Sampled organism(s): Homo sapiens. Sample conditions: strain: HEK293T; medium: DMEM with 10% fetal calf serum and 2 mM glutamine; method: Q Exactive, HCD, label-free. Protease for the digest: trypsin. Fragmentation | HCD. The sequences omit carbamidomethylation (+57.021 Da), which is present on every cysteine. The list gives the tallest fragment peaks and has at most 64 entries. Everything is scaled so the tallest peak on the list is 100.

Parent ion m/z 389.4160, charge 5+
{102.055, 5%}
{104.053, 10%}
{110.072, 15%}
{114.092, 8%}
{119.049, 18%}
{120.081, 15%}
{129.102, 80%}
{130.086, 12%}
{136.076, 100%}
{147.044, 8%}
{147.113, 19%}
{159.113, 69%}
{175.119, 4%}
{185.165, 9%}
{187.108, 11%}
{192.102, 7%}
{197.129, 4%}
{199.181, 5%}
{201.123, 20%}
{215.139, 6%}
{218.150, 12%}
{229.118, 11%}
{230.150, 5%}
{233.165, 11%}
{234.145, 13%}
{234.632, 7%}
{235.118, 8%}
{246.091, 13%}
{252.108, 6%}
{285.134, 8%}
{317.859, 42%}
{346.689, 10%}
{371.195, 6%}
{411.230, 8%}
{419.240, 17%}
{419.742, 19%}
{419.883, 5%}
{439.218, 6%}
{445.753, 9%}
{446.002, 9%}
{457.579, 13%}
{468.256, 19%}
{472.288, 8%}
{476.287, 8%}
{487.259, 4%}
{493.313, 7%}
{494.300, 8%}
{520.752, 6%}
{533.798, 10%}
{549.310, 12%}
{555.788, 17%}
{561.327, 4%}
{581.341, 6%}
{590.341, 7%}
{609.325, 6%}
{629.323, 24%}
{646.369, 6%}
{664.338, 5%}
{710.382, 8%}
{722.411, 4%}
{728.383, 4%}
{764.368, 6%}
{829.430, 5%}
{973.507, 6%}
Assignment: YTKEELLDIKELPHSK
Confidence in the match: near certain, 99%
Modifications: none
Formula: C88H143N21O28
Theoretical neutral mass: 1942.0411 Da
Error: +1.3 ppm
Explained intensity: 45%
Backbone bonds with an ion: 9 of 15
Observed mass: 1942.044 Da
Residues whose order the peaks leave open: Y1-L6, P13-H14
Annotated peaks:
147.113,y1
234.145,y2
468.256,y4
234.632,y4++
581.341,y5
710.382,y6
419.742,y7++
476.287,y8++
317.859,y8+++
533.798,y9++
590.341,y10++
129.102,y1-H2O
130.086,y1-NH3
346.689,y6-H2O++
411.230,y7-NH3++
102.055,imm. E
110.072,imm. H
136.076,imm. Y
Probable co-eluting peptide: SVIFHNHLDYLAK [z=4] - b2 187.108, y2 218.150, y4 494.300, y5 609.325, y6 722.411, y8 973.507